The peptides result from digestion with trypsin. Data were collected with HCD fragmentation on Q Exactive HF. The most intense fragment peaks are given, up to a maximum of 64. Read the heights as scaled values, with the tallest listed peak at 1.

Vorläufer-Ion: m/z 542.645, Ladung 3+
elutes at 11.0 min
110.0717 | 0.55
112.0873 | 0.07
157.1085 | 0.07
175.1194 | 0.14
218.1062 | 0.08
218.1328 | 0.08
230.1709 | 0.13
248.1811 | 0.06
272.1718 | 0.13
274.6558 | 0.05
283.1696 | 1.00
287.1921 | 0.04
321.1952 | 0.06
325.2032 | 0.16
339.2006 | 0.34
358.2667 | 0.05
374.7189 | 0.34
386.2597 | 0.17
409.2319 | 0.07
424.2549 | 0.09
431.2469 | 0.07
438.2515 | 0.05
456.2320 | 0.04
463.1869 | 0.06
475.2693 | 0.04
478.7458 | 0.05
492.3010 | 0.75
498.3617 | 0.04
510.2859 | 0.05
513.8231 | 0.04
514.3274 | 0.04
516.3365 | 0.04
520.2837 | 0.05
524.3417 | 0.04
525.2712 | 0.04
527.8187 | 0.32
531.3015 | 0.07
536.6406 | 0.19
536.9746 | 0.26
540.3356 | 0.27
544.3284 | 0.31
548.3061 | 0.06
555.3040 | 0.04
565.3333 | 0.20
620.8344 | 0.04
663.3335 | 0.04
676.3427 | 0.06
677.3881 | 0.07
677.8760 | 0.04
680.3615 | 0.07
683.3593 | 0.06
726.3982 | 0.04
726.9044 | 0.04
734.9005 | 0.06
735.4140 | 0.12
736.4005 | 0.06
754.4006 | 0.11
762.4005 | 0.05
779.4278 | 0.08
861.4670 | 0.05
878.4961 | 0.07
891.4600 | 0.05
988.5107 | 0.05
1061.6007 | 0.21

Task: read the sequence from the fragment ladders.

With m/z 542.645 and charge 3+, the precursor has a neutral mass of 1624.913 Da.

y series from the C-terminal end, starting value H2O + H+ (19.018):
y1 175.1194: +156.1016 = R
y2 272.1718: +97.0524 = P
y4 565.3333: +293.1615 = perhaps H + R (order unknown)
y5 680.3615: +115.0282 = D
y6 779.4278: +99.0663 = V
y7 878.4961: +99.0683 = V
From the final y ion to the full peptide (MH+): 747.42 = a gap (residues unknown)

b series, reading in from the N-terminus, initial value a proton (1.007):
b1 287.1921: +286.1848 = G with the terminal +229.16
b2 386.2597: +99.0676 = V
b4 540.3356: +154.0759 = perhaps G + P (order unknown)
b5 677.3881: +137.0525 = H
b ion 1061.6007: +384.2126 = a gap (residues unknown)

Across the two ladders, b 677.3881 to the complement of y 878.4961: 71.04 = A

From these steps alone: [TMT6plex]-GV[gap 154.0759]HAVVD[gap 293.1615]PR.

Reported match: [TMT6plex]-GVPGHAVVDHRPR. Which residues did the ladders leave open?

The gap of 154.0759 is PG, calculated 154.074.
The gap of 293.1615 is HR, calculated 293.160.
Total: 1624.911 Da calculated, 1624.913 Da from the precursor.

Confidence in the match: high
Interpreted peaks:
immonium H 110.0717
immonium R-NH3 112.0873
y1-H2O 157.1085
y1 175.1194
cleaved tag 230.1709
y2 272.1718
y4-NH3²⁺ 274.6558
y4²⁺ 283.1696
b1 287.1921
b5²⁺ 339.2006
a2 358.2667
b6²⁺ 374.7189
b2 386.2597
b7²⁺ 424.2549
y8²⁺ 475.2693
b9²⁺ 531.3015
prec-H2O³⁺ 536.6406
prec-NH3³⁺ 536.9746
b4 540.3356
y4-NH3 548.3061
y4 565.3333
y11²⁺ 620.8344
y5-NH3 663.3335
b5 677.3881
b11²⁺ 677.8760
y5 680.3615
b12²⁺ 726.3982
b12²⁺ 13C 726.9044
y6-NH3 762.4005
y6 779.4278
y7-NH3 861.4670
y7 878.4961
b9 1061.6007